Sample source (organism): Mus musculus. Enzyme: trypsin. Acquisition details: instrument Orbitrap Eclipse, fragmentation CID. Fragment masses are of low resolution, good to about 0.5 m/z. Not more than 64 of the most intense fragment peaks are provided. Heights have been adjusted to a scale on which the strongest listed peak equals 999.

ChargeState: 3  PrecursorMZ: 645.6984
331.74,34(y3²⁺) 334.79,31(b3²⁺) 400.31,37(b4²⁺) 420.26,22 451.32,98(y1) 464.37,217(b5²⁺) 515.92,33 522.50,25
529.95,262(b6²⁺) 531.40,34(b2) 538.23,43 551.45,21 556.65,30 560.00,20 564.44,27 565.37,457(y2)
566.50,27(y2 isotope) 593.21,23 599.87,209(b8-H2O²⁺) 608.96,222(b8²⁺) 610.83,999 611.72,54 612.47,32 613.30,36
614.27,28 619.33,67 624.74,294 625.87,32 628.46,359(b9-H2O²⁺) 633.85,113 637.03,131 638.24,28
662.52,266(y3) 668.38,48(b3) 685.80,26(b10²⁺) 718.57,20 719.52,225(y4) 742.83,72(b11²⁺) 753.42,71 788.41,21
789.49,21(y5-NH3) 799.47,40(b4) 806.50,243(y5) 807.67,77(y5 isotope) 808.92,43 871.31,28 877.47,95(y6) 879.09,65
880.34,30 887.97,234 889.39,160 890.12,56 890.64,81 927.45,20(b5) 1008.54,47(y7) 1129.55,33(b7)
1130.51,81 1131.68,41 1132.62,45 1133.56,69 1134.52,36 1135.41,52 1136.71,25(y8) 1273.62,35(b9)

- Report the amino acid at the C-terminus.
  K (lysine).

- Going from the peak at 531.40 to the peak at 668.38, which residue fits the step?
  With a residue mass of 137.06, histidine (H) matches the gap of 136.98.

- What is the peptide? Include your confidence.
  1. [TMTpro]-LLHMQMASGPNK[TMTpro]	secure